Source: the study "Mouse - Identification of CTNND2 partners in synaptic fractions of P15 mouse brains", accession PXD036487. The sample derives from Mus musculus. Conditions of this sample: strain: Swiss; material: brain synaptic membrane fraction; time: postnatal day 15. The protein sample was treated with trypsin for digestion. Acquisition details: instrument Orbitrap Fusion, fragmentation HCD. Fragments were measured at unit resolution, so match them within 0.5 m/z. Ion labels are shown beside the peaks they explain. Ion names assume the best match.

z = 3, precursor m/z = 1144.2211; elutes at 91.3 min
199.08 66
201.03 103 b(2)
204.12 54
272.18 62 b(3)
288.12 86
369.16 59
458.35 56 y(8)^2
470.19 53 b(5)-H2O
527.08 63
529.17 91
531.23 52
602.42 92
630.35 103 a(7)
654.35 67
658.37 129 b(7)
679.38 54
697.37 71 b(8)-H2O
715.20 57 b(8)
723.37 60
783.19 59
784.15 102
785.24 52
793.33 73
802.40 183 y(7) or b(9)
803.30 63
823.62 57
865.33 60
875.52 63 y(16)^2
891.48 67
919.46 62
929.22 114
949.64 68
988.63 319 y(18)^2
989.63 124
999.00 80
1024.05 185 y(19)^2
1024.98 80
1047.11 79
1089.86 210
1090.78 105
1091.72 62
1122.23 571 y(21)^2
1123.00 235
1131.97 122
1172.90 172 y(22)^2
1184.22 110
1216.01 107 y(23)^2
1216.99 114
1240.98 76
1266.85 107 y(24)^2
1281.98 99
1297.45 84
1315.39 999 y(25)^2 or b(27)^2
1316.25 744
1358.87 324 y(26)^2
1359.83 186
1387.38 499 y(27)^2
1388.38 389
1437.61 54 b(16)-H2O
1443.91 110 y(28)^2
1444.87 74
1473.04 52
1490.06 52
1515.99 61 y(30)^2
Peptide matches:
1) AEAESGLGSPTSTPVAPEALSSEMSELGARLEEK (confidence 99%)
Calculated monoisotopic mass: 3429.6457 Da
Explained intensity: 49%
Bonds covered: 14 of 33
Protein match: Calmodulin-regulated spectrin-associated protein 3 (Camsap3, Q80VC9)
Species: Mus musculus
Neutral mass: 3429.641 Da